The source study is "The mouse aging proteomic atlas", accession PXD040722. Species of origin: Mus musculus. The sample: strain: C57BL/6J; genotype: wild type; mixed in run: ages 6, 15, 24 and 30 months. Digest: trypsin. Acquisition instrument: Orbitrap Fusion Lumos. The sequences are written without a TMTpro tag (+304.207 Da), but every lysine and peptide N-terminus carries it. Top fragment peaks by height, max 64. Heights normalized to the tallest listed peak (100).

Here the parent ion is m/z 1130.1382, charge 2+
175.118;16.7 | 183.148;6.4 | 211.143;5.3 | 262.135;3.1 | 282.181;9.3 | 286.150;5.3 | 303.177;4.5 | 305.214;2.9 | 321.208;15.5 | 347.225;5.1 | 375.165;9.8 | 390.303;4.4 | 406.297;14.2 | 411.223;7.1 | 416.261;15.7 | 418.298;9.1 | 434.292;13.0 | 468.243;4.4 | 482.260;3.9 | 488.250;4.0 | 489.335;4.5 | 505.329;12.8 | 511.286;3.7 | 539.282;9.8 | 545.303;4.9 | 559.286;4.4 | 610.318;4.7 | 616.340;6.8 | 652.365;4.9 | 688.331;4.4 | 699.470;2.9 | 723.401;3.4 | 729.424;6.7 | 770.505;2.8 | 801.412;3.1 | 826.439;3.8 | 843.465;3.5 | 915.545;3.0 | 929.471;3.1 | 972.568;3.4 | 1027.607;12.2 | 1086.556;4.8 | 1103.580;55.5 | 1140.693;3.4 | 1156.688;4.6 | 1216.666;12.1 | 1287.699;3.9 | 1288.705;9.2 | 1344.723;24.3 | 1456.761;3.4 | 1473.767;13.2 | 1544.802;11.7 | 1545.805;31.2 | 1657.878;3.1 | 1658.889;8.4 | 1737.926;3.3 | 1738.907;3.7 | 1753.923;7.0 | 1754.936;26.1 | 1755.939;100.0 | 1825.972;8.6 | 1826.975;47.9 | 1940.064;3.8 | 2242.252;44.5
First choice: unknown
Neutral mass: 2258.262 Da